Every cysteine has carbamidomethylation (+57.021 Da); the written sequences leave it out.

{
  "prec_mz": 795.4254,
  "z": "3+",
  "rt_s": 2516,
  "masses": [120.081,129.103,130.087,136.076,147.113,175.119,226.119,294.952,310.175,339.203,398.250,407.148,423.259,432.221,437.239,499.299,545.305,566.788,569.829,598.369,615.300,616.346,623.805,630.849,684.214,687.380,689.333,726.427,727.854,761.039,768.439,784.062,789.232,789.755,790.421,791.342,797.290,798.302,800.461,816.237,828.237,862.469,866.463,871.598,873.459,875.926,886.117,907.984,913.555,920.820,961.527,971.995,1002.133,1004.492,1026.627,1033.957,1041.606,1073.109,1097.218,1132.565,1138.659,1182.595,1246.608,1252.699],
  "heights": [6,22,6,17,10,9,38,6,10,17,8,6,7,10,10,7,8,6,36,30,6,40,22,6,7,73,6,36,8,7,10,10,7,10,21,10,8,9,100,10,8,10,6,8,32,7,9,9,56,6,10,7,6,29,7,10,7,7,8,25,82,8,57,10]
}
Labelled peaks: y1 at 175.119, y3 at 432.221, y4 at 545.305, y5 at 616.346, y6 at 687.380, y7 at 800.461, y8 at 913.555, y9 at 1041.606, y10 at 1138.659, y10^2 at 569.829, y11 at 1252.699, b3 at 398.250, b4 at 499.299, b5 at 598.369, b6 at 726.427, b7 at 873.459, b7^2 at 437.239, b8 at 1004.492, b9 at 1132.565, b9^2 at 566.788, b10 at 1246.608, b10^2 at 623.805, b10-NH3^2 at 615.300, b12-NH3^2 at 727.854, prec-NH3^3 at 789.755, internal PQ at 226.119, internal PQI at 339.203
Top hit: RQLTVQM[Oxidation]MQNPQILAALQER [0.99]
Monoisotopic mass: 2383.2464 Da; Protein match: Nucleosome assembly protein 1-like 1 (NAP1L1, P55209); Position in protein: 36-55; Taxon: Homo sapiens

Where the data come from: Organism: Homo sapiens. Fragmented using HCD.